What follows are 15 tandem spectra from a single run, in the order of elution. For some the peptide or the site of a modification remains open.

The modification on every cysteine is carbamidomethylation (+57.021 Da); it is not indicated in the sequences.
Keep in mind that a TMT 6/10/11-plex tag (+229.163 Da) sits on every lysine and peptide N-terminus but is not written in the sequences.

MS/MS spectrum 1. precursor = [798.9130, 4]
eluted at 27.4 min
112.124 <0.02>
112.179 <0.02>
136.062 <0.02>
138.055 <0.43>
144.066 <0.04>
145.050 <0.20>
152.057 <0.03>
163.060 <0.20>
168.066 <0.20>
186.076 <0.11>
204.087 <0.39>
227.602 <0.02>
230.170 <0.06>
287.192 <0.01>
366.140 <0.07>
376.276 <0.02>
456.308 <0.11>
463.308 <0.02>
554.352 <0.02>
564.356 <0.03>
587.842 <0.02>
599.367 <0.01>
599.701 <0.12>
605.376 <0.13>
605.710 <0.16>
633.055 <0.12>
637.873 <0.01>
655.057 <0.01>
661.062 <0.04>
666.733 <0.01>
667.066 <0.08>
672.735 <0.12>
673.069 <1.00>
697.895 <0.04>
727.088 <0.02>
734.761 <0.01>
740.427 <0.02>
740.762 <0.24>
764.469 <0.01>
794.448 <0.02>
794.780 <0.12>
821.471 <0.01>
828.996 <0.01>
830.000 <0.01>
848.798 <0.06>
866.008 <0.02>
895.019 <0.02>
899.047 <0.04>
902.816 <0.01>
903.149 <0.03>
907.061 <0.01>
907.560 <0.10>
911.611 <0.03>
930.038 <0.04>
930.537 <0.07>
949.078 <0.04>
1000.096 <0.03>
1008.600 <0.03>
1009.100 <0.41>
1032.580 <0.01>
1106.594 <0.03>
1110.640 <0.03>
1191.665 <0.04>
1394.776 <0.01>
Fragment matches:
376.276	y1
463.308	y2
564.356	y3
764.469	y10^2
287.192	b1
554.352	b4
911.611	b5
456.308	b5^2
138.055	HexNAc fragment
144.066	HexNAc fragment
168.066	HexNAc-2H2O
186.076	HexNAc-H2O
204.087	HexNAc
366.140	HexHexNAc
605.376	Y0^3
673.069	Y1^3
740.762	Y2^3
794.780	Y3^3
848.798	Y4^3
902.816	Y5^3
907.560	Y0^2
1009.100	Y1^2
1110.640	Y2^2
1191.665	Y3^2
230.170	intact tag
605.710	Y0^3 isotope
903.149	Y5^3 isotope
Matches: {"GPGIKPNQTSK, glycosylated (about 1379 Da of glycan, composition uncertain)": "90%"}
Observed mass: 3191.623 Da

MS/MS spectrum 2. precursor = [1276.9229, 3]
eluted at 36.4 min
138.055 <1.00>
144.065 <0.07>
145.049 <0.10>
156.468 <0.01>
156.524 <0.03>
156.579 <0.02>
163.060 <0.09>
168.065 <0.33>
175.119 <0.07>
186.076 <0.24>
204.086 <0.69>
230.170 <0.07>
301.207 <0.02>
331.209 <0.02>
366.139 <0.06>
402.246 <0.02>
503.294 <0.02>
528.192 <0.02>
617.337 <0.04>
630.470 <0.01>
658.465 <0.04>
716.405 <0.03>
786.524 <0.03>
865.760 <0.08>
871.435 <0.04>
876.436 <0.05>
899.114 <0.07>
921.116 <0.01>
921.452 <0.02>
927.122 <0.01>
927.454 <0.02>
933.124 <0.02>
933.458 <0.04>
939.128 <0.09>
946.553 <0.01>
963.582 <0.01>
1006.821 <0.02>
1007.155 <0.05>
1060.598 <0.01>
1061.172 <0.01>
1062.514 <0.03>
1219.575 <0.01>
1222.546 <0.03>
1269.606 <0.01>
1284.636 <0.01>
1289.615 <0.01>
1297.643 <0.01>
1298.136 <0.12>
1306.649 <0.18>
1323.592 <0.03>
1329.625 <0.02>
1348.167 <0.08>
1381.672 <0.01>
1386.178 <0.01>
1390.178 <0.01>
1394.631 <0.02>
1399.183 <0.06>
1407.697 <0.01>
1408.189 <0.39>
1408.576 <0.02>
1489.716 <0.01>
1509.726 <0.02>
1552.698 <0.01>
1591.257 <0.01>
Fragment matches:
175.119	y1
331.209	y3
402.246	y4
503.294	y5
617.337	y6
716.405	y7
876.436	y8
1062.514	y9
1222.546	y10
1323.592	y11
1394.631	y12
1552.698	y14
301.207	b1
658.465	b2
786.524	b3
946.553	b4
1060.598	b5
630.470	a2
138.055	HexNAc fragment
144.065	HexNAc fragment
168.065	HexNAc-2H2O
186.076	HexNAc-H2O
204.086	HexNAc
366.139	HexHexNAc
528.192	Hex2HexNAc
871.435	Y0^3
939.128	Y1^3
1006.821	Y2^3
1306.649	Y0^2
1408.189	Y1^2
1509.726	Y2^2
230.170	intact tag
1007.155	Y2^3 isotope
Matches: {"AKQCNGTATCWCVNTAGVR carrying about 1216 Da of N-glycan of unsettled composition": "90%"}
Observed mass: 3827.747 Da

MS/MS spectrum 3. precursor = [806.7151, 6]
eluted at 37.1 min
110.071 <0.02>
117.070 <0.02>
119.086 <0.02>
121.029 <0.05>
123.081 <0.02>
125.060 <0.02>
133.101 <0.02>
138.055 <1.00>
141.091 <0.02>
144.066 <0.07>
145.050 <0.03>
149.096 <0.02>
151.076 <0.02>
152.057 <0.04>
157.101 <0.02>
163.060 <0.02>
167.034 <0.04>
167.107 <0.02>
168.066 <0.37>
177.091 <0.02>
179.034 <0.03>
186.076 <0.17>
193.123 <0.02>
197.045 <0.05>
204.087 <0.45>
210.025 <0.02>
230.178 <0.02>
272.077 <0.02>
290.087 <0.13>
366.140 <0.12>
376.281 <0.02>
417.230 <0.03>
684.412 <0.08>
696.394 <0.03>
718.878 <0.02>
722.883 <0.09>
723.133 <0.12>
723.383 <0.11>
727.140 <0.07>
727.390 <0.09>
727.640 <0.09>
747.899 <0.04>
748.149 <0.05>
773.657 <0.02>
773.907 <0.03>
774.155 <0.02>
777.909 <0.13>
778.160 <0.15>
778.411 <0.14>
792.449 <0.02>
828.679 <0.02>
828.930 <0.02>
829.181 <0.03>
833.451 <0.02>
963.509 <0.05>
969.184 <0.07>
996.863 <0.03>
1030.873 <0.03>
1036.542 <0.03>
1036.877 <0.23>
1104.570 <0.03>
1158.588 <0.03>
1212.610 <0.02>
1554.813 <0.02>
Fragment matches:
376.281	y1
684.412	y9^2
792.449	y11^2
963.509	y14^2
696.394	b4
833.451	b5
417.230	b5^2
138.055	HexNAc fragment
144.066	HexNAc fragment
168.066	HexNAc-2H2O
186.076	HexNAc-H2O
204.087	HexNAc
290.087	NeuGc-H2O
366.140	HexHexNAc
727.140	Y0^4
777.909	Y1^4
828.679	Y2^4
969.184	Y0^3
1036.877	Y1^3
1104.570	Y2^3
1158.588	Y3^3
1212.610	Y4^3
1554.813	Y1^2
110.071	imm. H
727.390	Y0^4 isotope
727.640	Y0^4 2nd isotope
778.160	Y1^4 isotope
778.411	Y1^4 2nd isotope
828.930	Y2^4 isotope
829.181	Y2^4 2nd isotope
Matches: {"HSIEHFNNNTDHSHLFTLRK carrying about 1930 Da of N-glycan of unsettled composition": "90%"}
Observed mass: 4834.247 Da

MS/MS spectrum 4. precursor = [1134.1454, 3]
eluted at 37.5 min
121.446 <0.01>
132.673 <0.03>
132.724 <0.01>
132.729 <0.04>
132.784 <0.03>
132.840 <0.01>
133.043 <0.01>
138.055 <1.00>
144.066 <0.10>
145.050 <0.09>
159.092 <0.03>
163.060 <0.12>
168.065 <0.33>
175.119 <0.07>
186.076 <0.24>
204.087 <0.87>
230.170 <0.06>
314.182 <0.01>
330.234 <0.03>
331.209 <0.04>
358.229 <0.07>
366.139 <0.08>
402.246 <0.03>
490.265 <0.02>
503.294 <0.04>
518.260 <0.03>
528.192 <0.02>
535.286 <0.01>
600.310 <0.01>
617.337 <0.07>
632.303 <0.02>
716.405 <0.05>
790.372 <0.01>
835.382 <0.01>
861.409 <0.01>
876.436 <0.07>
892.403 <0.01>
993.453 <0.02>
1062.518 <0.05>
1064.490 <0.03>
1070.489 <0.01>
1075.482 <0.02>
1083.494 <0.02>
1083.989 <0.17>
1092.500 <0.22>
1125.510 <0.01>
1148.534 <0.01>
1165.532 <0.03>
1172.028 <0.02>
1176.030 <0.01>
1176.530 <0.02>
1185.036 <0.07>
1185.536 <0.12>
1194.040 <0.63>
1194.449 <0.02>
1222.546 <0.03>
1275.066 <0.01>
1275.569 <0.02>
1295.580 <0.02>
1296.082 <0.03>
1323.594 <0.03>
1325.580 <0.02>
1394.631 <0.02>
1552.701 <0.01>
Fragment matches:
175.119	y1
331.209	y3
402.246	y4
503.294	y5
617.337	y6
716.405	y7
876.436	y8
1062.518	y9
1222.546	y10
1323.594	y11
1394.631	y12
1552.701	y14
358.229	b1
518.260	b2
632.303	b3
790.372	b5
861.409	b6
314.182	y3-NH3
600.310	y6-NH3
330.234	a1
490.265	a2
138.055	HexNAc fragment
144.066	HexNAc fragment
168.065	HexNAc-2H2O
186.076	HexNAc-H2O
204.087	HexNAc
366.139	HexHexNAc
528.192	Hex2HexNAc
1092.500	Y0^2
1194.040	Y1^2
1295.580	Y2^2
133.043	imm. C(cam)
159.092	imm. W
230.170	intact tag
1296.082	Y2^2 isotope
Matches: {"QCN[+1216.4229]GTATCWCVNTAGVR": "90%"}
Mass error: +1.2 ppm
Backbone bonds with an ion: 14 of 16
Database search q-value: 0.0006
Observed mass: 3399.414 Da

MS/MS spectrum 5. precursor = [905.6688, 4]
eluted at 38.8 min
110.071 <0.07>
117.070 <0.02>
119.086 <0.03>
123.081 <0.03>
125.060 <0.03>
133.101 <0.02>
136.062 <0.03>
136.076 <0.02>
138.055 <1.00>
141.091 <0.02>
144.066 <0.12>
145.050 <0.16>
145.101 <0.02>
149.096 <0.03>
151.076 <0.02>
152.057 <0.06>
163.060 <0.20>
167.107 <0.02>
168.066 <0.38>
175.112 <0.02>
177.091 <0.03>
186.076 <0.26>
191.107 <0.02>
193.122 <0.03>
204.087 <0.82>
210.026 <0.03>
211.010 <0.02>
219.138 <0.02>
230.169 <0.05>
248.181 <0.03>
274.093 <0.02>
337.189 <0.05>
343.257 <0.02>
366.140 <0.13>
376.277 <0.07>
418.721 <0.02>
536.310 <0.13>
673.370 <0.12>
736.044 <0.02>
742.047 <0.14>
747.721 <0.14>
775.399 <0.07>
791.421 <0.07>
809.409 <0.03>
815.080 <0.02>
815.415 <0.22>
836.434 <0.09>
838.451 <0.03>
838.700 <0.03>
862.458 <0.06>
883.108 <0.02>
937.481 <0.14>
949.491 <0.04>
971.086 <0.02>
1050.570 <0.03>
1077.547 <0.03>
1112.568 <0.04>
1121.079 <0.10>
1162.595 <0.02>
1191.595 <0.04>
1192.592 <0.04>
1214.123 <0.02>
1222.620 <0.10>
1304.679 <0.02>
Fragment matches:
376.277	y1
536.310	y2
673.370	y3
337.189	y3^2
836.434	y4
418.721	y4^2
937.481	y5
1050.570	y6
343.257	b1
791.421	b5
862.458	b6
949.491	b7
1077.547	b8
1191.595	b9
1304.679	b10
138.055	HexNAc fragment
144.066	HexNAc fragment
168.066	HexNAc-2H2O
186.076	HexNAc-H2O
204.087	HexNAc
366.140	HexHexNAc
747.721	Y0^3
815.415	Y1^3
883.108	Y2^3
1121.079	Y0^2
1222.620	Y1^2
110.071	imm. H
136.076	imm. Y
1192.592	b9 isotope
Matches: {"LMSTEASQNITYHCK, glycosylated (about 1379 Da of glycan, composition uncertain)": "90%"}
Observed mass: 3618.646 Da

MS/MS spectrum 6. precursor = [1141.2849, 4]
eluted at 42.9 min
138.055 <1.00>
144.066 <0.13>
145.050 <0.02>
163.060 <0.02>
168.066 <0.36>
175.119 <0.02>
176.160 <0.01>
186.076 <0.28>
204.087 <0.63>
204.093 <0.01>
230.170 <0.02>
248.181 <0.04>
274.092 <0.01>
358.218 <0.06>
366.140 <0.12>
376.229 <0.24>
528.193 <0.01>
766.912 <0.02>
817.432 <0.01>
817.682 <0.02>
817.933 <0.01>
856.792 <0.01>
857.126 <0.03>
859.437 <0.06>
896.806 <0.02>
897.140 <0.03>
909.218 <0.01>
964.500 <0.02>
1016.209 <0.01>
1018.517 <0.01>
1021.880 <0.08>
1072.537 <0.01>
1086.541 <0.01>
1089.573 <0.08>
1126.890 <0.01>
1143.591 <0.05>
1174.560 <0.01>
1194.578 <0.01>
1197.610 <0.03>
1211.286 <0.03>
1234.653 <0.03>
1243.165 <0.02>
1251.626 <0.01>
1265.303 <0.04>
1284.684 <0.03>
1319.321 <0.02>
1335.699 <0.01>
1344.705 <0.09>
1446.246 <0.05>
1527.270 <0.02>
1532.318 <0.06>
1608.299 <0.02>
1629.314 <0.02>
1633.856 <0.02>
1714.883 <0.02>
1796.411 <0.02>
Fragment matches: -
Matches: no reliable match
Observed mass: 4561.110 Da

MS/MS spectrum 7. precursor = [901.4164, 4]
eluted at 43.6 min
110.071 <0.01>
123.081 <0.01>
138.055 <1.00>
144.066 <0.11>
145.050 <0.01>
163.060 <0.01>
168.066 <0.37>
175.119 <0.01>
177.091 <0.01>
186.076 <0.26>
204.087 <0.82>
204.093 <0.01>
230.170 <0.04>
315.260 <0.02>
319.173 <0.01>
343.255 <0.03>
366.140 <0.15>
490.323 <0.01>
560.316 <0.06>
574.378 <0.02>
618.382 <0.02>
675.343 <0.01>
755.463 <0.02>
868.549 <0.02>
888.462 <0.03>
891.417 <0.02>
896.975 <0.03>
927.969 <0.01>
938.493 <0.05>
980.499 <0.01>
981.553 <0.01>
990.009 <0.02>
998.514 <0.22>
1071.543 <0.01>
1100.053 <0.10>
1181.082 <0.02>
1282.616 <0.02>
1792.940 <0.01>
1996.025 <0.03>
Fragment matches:
175.119	y1
319.173	y3
560.316	y6
675.343	y7
891.417	y9
343.255	b1
490.323	b2
618.382	b3
315.260	a1
138.055	HexNAc fragment
144.066	HexNAc fragment
168.066	HexNAc-2H2O
186.076	HexNAc-H2O
204.087	HexNAc
366.140	HexHexNAc
896.975	Y0^2
998.514	Y1^2
1071.543	Y1+Fuc^2
1100.053	Y2^2
1181.082	Y3^2
1792.940	Y0
1996.025	Y1
230.170	intact tag
Matches: {"IFQANVSEDAAVGSR with an N-glycan of about 1810 Da, composition not settled": "90%"}
Observed mass: 3601.636 Da

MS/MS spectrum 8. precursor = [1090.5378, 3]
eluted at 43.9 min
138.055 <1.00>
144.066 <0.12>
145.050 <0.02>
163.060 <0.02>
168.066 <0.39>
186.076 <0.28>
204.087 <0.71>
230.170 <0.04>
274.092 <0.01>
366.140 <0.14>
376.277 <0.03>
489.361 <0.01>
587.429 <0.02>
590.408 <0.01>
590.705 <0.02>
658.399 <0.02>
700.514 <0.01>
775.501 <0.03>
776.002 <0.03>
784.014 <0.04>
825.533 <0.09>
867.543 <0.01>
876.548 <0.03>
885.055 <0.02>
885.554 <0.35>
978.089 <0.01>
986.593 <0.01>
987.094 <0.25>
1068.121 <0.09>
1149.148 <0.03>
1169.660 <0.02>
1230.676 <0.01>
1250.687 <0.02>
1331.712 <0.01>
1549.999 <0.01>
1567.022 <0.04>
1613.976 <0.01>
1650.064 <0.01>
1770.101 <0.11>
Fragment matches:
376.277	y1
489.361	y2
590.408	y3
587.429	b1
700.514	b2
138.055	HexNAc fragment
144.066	HexNAc fragment
168.066	HexNAc-2H2O
186.076	HexNAc-H2O
204.087	HexNAc
366.140	HexHexNAc
590.705	Y1^3
658.399	Y2^3
784.014	Y0^2
885.554	Y1^2
987.094	Y2^2
1068.121	Y3^2
1149.148	Y4^2
1567.022	Y0
1770.101	Y1
230.170	intact tag
Matches: {"KLN[+1702.5813]YTLK": "90%"}
Mass error: -0.3 ppm
Backbone bonds with an ion: 5 of 6
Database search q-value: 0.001
Observed mass: 3268.592 Da

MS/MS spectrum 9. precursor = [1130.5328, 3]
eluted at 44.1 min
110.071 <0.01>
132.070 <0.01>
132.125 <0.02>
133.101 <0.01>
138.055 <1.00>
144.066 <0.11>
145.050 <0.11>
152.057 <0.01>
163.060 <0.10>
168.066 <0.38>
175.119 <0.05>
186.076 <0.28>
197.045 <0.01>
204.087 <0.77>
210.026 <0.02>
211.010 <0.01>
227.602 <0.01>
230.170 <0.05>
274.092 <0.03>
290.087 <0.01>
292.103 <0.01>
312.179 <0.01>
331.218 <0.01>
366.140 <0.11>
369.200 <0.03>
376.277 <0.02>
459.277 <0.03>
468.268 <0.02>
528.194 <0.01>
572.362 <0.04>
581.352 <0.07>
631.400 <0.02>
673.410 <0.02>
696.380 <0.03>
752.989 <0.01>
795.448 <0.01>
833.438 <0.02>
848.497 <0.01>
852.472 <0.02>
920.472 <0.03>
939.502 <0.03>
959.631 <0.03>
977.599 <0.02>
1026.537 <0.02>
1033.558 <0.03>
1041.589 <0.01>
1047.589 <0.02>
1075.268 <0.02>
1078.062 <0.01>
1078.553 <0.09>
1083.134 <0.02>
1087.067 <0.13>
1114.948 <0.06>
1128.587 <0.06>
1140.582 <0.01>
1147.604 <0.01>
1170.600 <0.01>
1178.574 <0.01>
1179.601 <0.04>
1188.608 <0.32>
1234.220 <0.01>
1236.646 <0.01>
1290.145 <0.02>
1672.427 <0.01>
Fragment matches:
175.119	y1
312.179	y2
369.200	y3
468.268	y4
581.352	y5
696.380	y6
795.448	y7
852.472	y8
939.502	y9
1026.537	y10
1140.582	y11
331.218	b1
459.277	b2
572.362	b3
673.410	b4
833.438	b5
920.472	b6
1033.558	b7
1147.604	b8
1236.646	y12-NH3
138.055	HexNAc fragment
144.066	HexNAc fragment
168.066	HexNAc-2H2O
186.076	HexNAc-H2O
204.087	HexNAc
366.140	HexHexNAc
528.194	Hex2HexNAc
1087.067	Y0^2
1188.608	Y1^2
1290.145	Y2^2
110.071	imm. H
230.170	intact tag
Matches: {"TQLTCSLNSSGVDIVGHR with an N-glycan of about 1216 Da, composition not settled": "90%"}
Observed mass: 3388.577 Da

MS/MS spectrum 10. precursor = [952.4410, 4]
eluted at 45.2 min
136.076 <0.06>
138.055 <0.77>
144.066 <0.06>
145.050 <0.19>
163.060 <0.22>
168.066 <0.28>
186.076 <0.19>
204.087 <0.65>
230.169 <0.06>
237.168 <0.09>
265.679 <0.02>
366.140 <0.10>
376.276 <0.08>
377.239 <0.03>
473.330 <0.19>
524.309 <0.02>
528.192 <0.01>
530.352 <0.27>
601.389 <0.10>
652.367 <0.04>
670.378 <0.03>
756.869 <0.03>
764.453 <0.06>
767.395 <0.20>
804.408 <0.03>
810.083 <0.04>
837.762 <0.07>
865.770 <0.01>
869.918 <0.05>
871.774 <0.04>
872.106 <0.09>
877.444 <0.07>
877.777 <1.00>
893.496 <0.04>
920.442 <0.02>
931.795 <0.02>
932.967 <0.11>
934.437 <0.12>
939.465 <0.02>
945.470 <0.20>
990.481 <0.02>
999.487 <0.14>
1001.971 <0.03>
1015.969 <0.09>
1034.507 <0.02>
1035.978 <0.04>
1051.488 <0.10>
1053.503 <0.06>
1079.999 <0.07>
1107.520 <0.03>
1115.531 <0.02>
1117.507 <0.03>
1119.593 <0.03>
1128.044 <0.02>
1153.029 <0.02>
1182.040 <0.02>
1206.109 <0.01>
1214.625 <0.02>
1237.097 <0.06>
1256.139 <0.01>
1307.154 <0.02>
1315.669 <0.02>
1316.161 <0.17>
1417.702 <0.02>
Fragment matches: -
Matches: no peptide assigned
Observed mass: 3805.735 Da

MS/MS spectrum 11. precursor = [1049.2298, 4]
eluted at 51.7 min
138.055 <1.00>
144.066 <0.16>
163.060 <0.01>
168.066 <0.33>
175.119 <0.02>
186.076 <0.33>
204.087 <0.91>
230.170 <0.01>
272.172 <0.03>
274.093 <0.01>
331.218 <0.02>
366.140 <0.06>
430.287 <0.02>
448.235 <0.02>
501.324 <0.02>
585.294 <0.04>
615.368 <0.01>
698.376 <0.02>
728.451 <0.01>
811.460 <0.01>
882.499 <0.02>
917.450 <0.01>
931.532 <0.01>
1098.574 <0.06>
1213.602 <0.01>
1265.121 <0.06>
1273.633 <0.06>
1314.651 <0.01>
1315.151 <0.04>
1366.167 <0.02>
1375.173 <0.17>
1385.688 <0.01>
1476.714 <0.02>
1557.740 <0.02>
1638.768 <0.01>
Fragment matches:
175.119	y1
448.235	y3
585.294	y4
698.376	y5
811.460	y6
882.499	y7
1098.574	y9
1213.602	y10
1314.651	y11
1385.688	y12
331.218	b1
430.287	b2
501.324	b3
615.368	b4
728.451	b5
138.055	HexNAc fragment
144.066	HexNAc fragment
168.066	HexNAc-2H2O
186.076	HexNAc-H2O
204.087	HexNAc
366.140	HexHexNAc
1273.633	Y0^2
1375.173	Y1^2
1476.714	Y2^2
1557.740	Y3^2
1638.768	Y4^2
230.170	intact tag
Matches: {"TVANLSGCEATDSEALIHCLR carrying about 1648 Da of N-glycan of unsettled composition": "90%"}
Observed mass: 4192.890 Da

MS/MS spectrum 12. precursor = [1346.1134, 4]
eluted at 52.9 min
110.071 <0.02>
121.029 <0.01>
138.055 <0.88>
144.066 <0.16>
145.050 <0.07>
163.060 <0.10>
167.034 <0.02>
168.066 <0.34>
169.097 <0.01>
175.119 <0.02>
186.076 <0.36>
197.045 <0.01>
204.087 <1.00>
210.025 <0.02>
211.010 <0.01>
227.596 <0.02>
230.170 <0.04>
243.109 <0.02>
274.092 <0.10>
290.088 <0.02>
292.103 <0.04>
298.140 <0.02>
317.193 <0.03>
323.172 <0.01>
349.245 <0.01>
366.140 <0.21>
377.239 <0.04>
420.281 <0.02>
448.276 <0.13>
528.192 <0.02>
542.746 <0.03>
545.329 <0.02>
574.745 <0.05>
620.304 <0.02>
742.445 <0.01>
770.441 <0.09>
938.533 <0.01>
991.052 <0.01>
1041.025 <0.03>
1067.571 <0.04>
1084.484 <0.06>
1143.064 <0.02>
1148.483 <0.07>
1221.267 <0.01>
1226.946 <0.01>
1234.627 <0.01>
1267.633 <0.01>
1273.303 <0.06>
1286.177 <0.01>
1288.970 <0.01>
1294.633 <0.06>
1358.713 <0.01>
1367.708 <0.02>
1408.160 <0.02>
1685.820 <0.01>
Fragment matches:
175.119	y1
317.193	y3
1148.483	y10
574.745	y10^2
377.239	b1
448.276	b2
545.329	b3
770.441	b5
938.533	b7
1067.571	b8
991.052	b14^2
1084.484	y10-CH4SO
542.746	y10-CH4SO^2
349.245	a1
420.281	a2
742.445	a5
138.055	HexNAc fragment
144.066	HexNAc fragment
168.066	HexNAc-2H2O
186.076	HexNAc-H2O
204.087	HexNAc
366.140	HexHexNAc
528.192	Hex2HexNAc
1226.946	Y0^3
1294.633	Y1^3
169.097	int AP
298.140	int PAE
323.172	int PPQ
620.304	int PPQPAE
230.170	intact tag
Matches: {"FAPPQPAEPWSSVKNATTYPPM[+15.9949]CSQDAAR, glycosylated (about 1703 Da of glycan, composition uncertain)": "90%"}
Observed mass: 5380.424 Da

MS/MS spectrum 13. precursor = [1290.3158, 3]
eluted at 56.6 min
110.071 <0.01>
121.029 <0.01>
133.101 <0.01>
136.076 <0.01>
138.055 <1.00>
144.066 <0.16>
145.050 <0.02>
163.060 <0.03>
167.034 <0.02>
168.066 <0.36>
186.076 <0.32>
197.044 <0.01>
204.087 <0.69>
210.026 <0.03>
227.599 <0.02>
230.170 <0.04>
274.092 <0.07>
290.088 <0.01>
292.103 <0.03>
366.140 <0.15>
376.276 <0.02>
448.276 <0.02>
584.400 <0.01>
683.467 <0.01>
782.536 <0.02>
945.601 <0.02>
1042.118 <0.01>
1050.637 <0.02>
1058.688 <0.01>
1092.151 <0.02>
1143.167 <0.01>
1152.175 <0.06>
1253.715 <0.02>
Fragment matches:
376.276	y1
584.400	b3
683.467	b4
782.536	b5
945.601	b6
1058.688	b7
138.055	HexNAc fragment
144.066	HexNAc fragment
168.066	HexNAc-2H2O
186.076	HexNAc-H2O
204.087	HexNAc
366.140	HexHexNAc
1050.637	Y0^2
1152.175	Y1^2
1253.715	Y2^2
110.071	imm. H
136.076	imm. Y
230.170	intact tag
Matches: {"LLQVVYLHSNNITK with an N-glycan of about 1769 Da, composition not settled": "90%"}
Observed mass: 3867.926 Da

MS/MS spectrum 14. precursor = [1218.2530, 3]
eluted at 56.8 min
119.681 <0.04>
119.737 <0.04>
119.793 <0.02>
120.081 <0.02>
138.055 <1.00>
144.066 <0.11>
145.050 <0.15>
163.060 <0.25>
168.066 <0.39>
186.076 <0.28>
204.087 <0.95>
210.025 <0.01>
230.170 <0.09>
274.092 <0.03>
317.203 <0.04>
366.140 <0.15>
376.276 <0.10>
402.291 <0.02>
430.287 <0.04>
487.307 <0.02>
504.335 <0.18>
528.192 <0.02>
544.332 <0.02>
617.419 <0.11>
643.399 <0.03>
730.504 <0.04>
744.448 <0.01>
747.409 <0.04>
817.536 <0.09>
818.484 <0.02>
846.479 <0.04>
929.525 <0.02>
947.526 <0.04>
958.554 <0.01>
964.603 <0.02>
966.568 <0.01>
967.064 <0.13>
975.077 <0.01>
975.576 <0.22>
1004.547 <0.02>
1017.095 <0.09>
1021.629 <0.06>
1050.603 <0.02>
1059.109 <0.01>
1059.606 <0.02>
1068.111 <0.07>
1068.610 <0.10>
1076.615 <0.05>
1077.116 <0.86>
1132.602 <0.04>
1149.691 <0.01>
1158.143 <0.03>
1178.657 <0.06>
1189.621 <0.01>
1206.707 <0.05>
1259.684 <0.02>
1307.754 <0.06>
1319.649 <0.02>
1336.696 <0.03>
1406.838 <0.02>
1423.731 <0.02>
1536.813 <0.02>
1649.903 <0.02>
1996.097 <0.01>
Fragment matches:
376.276	y1
504.335	y2
617.419	y3
730.504	y4
817.536	y5
964.603	y6
1021.629	y7
1149.691	y8
1206.707	y9
1307.754	y10
317.203	b1
430.287	b2
544.332	b3
643.399	b4
744.448	b5
929.525	b7
487.307	y2-NH3
402.291	a2
138.055	HexNAc fragment
144.066	HexNAc fragment
168.066	HexNAc-2H2O
186.076	HexNAc-H2O
204.087	HexNAc
366.140	HexHexNAc
528.192	Hex2HexNAc
975.576	Y0^2
1077.116	Y1^2
1178.657	Y2^2
1259.684	Y3^2
120.081	imm. F
230.170	intact tag
Matches: {"SINVTGQGFSLIQK, glycosylated (about 1703 Da of glycan, composition uncertain)": "90%"}
Observed mass: 3651.737 Da

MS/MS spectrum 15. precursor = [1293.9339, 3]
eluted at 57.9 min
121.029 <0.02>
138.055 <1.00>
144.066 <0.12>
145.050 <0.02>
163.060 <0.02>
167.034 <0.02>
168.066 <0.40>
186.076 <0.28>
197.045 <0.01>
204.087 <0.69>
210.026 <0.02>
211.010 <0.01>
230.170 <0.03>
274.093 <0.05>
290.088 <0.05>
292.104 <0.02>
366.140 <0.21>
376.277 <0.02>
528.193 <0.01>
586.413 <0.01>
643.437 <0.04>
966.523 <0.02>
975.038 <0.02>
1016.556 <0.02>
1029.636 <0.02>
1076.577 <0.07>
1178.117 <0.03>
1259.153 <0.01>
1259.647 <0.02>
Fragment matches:
376.277	y1
586.413	y3
643.437	y4
1029.636	y7
138.055	HexNAc fragment
144.066	HexNAc fragment
168.066	HexNAc-2H2O
186.076	HexNAc-H2O
204.087	HexNAc
366.140	HexHexNAc
528.193	Hex2HexNAc
975.038	Y0^2
1076.577	Y1^2
1178.117	Y2^2
1259.153	Y3^2
230.170	intact tag
1259.647	Y3^2 isotope
Matches: {"NSTLCDLCIGPLK carrying about 1931 Da of N-glycan of unsettled composition": "90%"}
Observed mass: 3878.780 Da

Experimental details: Sampled organism(s): Mus musculus. RIPA lysis, acetone precipitation, reduction/alkylation, trypsin digestion, TMT11plex labelling per tissue (5 male, 5 female, pooled reference), ZIC-HILIC glycopeptide enrichment; nanoLC on Aurora column, Orbitrap Exploris 240, positive DDA, stepped HCD for glycopeptides. The sample: strain: C57BL/6N; material: small intestine; extract: glycopeptide enriched (ZIC-HILIC); sex: 5 male and 5 female mice plus pooled reference in one TMT set. Digestion of the proteins employed trypsin. Instrument used: Orbitrap Exploris 240. Fragmentation used: HCD.